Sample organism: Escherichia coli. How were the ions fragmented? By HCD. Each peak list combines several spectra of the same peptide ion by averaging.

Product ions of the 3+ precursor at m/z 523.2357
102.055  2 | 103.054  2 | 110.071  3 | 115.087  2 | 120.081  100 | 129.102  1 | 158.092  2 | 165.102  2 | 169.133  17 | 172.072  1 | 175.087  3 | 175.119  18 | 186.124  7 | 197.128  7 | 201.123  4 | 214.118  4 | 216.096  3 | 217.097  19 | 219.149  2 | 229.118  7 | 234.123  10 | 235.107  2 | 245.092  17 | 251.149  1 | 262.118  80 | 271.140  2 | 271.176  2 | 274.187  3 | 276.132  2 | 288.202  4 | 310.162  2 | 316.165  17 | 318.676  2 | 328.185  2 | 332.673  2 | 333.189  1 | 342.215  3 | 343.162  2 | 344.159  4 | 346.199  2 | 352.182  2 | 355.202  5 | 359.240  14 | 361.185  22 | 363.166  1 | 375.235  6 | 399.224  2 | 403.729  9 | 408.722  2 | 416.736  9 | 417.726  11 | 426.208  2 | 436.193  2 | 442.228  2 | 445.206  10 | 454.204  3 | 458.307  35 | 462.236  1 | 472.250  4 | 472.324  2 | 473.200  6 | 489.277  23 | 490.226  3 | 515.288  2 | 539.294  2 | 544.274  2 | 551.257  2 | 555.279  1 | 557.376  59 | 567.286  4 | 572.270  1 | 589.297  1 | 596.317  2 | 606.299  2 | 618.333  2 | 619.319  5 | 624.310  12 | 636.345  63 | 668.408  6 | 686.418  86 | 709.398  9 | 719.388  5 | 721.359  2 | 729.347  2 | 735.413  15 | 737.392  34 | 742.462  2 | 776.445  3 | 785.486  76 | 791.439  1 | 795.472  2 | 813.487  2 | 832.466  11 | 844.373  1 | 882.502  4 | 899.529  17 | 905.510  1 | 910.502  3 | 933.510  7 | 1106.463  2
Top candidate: TNFVDFDSSWGHR (99%)
Modifications: none
Matched intensity: 15%
From protein: Phosphopentomutase (deoB, P0A6K6)
Position in protein: 300-312
Taxon: Escherichia coli
Residues whose order the peaks leave open: T1-N2, D5-F6, W10-H12
Fragment matches: 110.07 = immonium H; 120.08 = immonium F; 158.09 = y1-NH3; 175.12 = y1; 216.10 = b2; 363.17 = b3; 445.21 = b4-NH3; 462.24 = b4; 555.28 = y4; 729.35 = y6; 844.37 = y7; 1106.46 = y9